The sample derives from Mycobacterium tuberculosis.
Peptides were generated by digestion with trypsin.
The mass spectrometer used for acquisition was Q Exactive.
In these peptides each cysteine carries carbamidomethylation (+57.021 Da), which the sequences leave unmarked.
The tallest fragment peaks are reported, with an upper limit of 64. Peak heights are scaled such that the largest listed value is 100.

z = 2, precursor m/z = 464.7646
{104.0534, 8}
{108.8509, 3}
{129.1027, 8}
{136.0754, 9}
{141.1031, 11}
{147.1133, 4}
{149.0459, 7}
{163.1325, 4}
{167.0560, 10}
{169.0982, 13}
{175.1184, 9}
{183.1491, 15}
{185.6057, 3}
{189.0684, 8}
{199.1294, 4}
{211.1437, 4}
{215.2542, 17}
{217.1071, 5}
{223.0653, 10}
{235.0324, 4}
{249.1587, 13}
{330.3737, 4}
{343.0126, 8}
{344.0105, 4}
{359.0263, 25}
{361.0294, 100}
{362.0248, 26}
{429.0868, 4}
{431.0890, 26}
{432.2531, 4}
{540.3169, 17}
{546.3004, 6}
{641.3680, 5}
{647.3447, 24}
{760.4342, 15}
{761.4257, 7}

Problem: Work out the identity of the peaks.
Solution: 141.1031 (a2) | 169.0982 (b2) | 175.1184 (y1) | 432.2531 (y4) | 546.3004 (y5) | 647.3447 (y6) | 760.4342 (y7)

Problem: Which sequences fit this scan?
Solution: APLTNAVSR
ID confidence: 99%
Runners-up: none found

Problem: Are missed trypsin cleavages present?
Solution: Zero missed sites.

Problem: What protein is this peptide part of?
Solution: ESX-3 secretion system protein EccE3 (eccE3, P9WJE5), residues 322 to 330.

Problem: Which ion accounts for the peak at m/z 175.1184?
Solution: The ion observed at m/z 175.1184 is y1. It represents the last residue (R), charge 1+.